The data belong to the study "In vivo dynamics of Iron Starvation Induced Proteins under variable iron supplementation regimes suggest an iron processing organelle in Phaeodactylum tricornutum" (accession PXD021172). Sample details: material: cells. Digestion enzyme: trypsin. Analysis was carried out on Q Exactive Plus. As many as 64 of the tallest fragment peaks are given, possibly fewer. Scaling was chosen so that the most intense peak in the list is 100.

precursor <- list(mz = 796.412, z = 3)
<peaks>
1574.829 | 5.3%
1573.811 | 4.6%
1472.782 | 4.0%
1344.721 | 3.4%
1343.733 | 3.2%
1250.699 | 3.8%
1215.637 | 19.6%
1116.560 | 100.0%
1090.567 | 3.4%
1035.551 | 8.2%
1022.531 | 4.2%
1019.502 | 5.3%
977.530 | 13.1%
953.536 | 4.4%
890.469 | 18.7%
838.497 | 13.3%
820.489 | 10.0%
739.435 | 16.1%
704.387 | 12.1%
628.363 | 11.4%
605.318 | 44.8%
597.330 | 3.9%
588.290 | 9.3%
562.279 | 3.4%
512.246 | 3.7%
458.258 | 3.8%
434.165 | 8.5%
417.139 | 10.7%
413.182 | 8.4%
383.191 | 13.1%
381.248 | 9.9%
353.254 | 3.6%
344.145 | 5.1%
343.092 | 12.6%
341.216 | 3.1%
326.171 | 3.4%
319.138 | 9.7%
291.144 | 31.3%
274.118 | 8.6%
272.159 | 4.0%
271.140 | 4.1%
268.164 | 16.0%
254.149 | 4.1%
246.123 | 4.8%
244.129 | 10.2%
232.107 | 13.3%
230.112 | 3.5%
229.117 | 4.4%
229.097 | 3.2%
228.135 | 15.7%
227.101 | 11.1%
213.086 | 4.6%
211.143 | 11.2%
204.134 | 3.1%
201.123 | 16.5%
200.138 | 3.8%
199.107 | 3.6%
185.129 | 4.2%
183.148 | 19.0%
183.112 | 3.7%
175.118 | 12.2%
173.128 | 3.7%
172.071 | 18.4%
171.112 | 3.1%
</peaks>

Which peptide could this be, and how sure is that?
(cam)-NFDPLGLTEKVPEWVPWFR
Probability correct: 90%

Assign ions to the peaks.
int. LG 171.112
b1 172.071
y1 175.118
int. PL-CO 183.148
int. PE-CO 199.107
int. PL 211.143
int. DP 213.086
int. PE 227.101
y3-NH3++ 246.123
int. GLT-H2O 254.149
int. PLG 268.164
int. GLT 272.159
a2 291.144
b2 319.138
int. DPL 326.171
int. PLGL 381.248
int. DPLG 383.191
int. PEW 413.182
b3-NH3 417.139
b3 434.165
int. TEKV 458.258
int. VPEW 512.246
y4-NH3 588.290
y4 605.318
y5 704.387
y6 890.469
y16++ 977.530
y7 1019.502
y8 1116.560
y9 1215.637
y10 1343.733
y12 1573.811

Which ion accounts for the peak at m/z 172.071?
For m/z 172.071, the assignment is b1: the first residue (N), charge 1+.

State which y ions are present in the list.
y1, y4, y5, y6, y7, y8, y9, y10, y12 and y16.

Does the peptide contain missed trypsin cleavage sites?
1: after K10.

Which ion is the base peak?
Peak at m/z 1116.560, assigned y8: the last 8 residues (PEWVPWFR), charge 1+.